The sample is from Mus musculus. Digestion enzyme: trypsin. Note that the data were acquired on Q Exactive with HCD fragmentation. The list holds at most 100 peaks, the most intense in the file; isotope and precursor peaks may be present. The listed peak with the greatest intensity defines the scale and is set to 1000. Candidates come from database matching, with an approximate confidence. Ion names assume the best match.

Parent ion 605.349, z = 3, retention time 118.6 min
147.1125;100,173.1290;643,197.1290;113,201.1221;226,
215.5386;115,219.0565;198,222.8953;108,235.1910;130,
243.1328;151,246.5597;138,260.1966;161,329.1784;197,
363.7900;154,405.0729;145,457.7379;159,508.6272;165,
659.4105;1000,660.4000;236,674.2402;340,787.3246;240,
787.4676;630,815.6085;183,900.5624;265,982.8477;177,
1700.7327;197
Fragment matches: 147.1125 -> y1, 260.1966 -> y2, 659.4105 -> y6, 787.4676 -> y7, 900.5624 -> y8, 201.1221 -> b2, 329.1784 -> b3, 173.1290 -> a2, 243.1328 -> internal LE
Candidate: TVQTLEIELQSQLALK
Reliability: 90%
Modifications: none | Intensity explained: 55% | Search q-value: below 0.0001 | From protein: Keratin, type I cytoskeletal 24 (Krt24, A1L317) | Species: Mus musculus